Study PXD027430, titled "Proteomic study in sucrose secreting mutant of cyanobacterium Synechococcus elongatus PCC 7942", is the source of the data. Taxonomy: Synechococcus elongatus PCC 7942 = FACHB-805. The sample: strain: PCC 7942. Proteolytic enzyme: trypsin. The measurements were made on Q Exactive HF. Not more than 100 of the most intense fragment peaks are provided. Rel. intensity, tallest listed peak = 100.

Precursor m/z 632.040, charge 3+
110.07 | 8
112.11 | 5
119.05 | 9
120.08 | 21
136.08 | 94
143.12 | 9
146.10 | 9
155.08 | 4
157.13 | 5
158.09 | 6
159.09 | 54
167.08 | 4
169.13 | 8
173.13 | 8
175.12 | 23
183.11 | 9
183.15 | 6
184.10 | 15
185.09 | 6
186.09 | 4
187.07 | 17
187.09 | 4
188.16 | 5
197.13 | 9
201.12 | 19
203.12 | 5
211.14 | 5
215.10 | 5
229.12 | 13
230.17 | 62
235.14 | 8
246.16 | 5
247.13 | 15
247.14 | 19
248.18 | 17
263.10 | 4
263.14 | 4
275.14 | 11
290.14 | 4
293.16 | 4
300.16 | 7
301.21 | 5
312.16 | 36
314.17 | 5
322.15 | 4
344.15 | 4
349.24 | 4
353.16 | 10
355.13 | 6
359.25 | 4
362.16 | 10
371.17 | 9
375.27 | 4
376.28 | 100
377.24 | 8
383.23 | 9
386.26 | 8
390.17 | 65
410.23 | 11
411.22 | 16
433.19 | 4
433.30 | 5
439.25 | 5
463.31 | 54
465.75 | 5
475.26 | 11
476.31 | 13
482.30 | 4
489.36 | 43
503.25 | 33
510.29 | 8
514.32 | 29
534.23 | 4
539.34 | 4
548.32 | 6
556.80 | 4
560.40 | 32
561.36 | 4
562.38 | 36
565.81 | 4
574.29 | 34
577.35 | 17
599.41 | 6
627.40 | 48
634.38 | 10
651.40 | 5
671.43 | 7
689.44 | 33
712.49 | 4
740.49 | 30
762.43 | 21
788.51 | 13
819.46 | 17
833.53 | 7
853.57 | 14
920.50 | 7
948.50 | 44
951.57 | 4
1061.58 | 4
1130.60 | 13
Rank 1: [TMT6plex]-FVTGQGEISLAVSK[TMT6plex]
Confidence in the match: 99%
Competing matches: nothing close
PTMs: a TMT 6/10/11-plex tag on the N-terminus and a TMT 6/10/11-plex tag on K14 | Bond coverage: 11 of 13 | From protein: Photosystem II extrinsic protein O (psbO, P11472) | Order not shown by the fragments: S9-A11
Annotation: 376.28 y1, 463.31 y2, 562.38 y3, 833.53 y6, 377.24 b1, 476.31 b2, 577.35 b3, 634.38 b4, 762.43 b5, 819.46 b6, 948.50 b7, 1061.58 b8, 359.25 y1-NH3, 1130.60 b9-H2O, 349.24 a1, 920.50 a7, 300.16 int. GEI, 120.08 imm F, 230.17 cleaved tag